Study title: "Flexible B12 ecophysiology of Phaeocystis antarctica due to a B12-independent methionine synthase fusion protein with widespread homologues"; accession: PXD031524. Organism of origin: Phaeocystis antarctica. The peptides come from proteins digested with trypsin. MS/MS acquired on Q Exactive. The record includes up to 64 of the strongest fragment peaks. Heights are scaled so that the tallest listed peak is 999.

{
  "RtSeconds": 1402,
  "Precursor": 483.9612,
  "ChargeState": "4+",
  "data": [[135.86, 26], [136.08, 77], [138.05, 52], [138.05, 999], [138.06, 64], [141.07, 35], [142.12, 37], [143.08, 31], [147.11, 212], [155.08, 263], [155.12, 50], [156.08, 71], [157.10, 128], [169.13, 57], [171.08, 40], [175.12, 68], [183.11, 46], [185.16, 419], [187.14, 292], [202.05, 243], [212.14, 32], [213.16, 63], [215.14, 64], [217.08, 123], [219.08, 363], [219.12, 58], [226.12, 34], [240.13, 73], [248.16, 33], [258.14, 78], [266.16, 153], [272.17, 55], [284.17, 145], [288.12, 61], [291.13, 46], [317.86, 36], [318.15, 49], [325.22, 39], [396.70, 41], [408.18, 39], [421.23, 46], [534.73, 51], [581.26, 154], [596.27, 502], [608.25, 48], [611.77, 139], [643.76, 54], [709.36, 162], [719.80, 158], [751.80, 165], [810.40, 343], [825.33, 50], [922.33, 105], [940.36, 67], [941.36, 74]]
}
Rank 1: AM[Oxidation]VITDAM[Oxidation]KDEDC[Carbamidomethyl]HHK
Assignment confidence: 0.99
Also possible: -
PTMs: oxidation on M2, oxidation on M8 and carbamidomethylation on C13 | Chemical formula: C77H125N23O29S3 | Calculated monoisotopic mass: 1931.8176 Da | Intensity explained: 35% | Cleavages seen: 12 of 15 | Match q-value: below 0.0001 | Organism: Phaeocystis antarctica | Measured neutral mass: 1931.816 Da | Order not fixed by the main ion series: A1-M2, T5-D6, E11-D12
What each peak is: y1 (147.11), b2-CH4SO (155.08), b2 (219.08), y2-H2O (266.16), y2 (284.17), int TDA (288.12), y4(2+) (291.13), b3 (318.15), y3 (421.23), y8(2+) (534.73), y4 (581.26), y9(2+) (608.25), y10-CH4SO(2+) (611.77), y10(2+) (643.76), y12-CH4SO(2+) (719.80), y12(2+) (751.80), y6 (825.33), y7-H2O (922.33), y7 (940.36), y7 13C (941.36)